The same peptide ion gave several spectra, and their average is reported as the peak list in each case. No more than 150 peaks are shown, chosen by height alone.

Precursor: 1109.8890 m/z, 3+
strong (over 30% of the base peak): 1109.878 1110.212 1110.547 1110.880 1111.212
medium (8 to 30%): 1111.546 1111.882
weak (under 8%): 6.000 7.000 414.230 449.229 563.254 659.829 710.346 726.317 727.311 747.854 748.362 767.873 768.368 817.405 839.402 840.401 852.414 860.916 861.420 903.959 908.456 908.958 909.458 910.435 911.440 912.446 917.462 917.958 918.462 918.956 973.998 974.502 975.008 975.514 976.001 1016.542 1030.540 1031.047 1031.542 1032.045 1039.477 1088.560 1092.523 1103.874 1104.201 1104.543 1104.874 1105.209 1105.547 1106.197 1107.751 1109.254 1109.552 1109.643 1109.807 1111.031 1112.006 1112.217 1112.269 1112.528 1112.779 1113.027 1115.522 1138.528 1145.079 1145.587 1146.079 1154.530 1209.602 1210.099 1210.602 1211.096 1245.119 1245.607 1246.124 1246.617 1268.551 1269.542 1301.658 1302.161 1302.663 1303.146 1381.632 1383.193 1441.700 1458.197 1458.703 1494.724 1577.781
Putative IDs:
1. NSVLSTHSLLEHTDVSILLDNEAIYDIC[+57.0215]R: 0.99
Mods: carbamidomethylation on C28 | Explained intensity: 83% | Organism: Zea mays | Order taken from the database: N1-L4, S5-L10, E11-H12, T13-D14, D20-N21, D26-R29
Peak annotations: 563.254 = y4; 726.317 = y5; 839.402 = y6; 910.435 = y7; 1039.477 = y8; 1268.551 = y10; 1381.632 = y11; 1494.724 = y12; 747.854 = y12^2; 1138.528 = y19^2; 414.230 = b4; 659.829 = b12^2; 767.873 = b14^2; 817.405 = b15^2; 860.916 = b16^2; 917.462 = b17^2; 973.998 = b18^2; 1030.540 = b19^2; 1145.079 = b21^2; 1209.602 = b22^2; 1245.119 = b23^2; 1301.658 = b24^2; 1383.193 = b25^2; 852.414 = b16-17^2; 908.456 = b17-18^2; 1103.874 = p-18^3; 1104.201 = p-17^3; 1109.878 = p^3; 727.311 = y5 M+1; 748.362 = y12^2 M+1; 768.368 = b14^2 M+1; 840.401 = y6 M+1; 861.420 = b16^2 M+1; 908.958 = b17-18^2 M+1; 909.458 = b17-18^2 M+2; 911.440 = y7 M+1; 912.446 = y7 M+2; 917.958 = b17^2 M+1; 918.462 = b17^2 M+2; 918.956 = b17^2 M+3; 974.502 = b18^2 M+1; 975.008 = b18^2 M+2; 975.514 = b18^2 M+3; 1031.047 = b19^2 M+1; 1031.542 = b19^2 M+2; 1032.045 = b19^2 M+3; 1104.543 = p-17^3 M+1; 1104.874 = p-17^3 M+2; 1105.209 = p-17^3 M+3; 1110.212 = p^3 M+1; 1110.547 = p^3 M+2; 1110.880 = p^3 M+3; 1145.587 = b21^2 M+1; 1146.079 = b21^2 M+2; 1210.099 = b22^2 M+1; 1210.602 = b22^2 M+2; 1211.096 = b22^2 M+3; 1245.607 = b23^2 M+1; 1246.124 = b23^2 M+2; 1246.617 = b23^2 M+3; 1269.542 = y10 M+1; 1302.161 = b24^2 M+1; 1302.663 = b24^2 M+2; 1303.146 = b24^2 M+3

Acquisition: Material from Zea mays was analysed. Fragmentation: CID.